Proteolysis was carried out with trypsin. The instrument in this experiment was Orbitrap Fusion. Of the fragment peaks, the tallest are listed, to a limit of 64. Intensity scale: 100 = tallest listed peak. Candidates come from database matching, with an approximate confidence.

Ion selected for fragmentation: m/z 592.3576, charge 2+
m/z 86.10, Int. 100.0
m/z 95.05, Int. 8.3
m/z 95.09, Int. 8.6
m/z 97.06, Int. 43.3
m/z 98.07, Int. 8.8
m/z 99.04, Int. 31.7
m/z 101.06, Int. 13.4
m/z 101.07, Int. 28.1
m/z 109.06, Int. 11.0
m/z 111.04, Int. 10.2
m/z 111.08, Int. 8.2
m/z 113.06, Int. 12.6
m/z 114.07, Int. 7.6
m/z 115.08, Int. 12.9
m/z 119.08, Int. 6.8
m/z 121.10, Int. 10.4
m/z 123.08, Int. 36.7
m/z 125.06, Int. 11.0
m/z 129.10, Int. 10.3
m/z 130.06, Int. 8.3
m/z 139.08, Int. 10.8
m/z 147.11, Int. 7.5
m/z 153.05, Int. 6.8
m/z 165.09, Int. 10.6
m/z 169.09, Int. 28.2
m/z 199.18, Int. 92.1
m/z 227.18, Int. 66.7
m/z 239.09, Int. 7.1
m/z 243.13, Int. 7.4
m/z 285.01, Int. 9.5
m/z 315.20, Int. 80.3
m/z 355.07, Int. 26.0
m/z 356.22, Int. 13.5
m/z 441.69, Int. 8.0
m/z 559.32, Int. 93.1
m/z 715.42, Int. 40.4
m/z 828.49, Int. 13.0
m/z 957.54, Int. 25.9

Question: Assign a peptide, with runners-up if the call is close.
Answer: LLELGVPFPAK - 0.99

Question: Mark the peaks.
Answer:
86.10: imm(L/I)
559.32: y5
199.18: a2
315.20: y3
227.18: b2
715.42: y7
957.54: y9
356.22: b3
828.49: y8
129.10: y1-H2O
147.11: y1
243.13: int LE

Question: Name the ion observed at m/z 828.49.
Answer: The peak at m/z 828.49 belongs to y8, i.e. the last 8 residues (LGVPFPAK), charge 1+.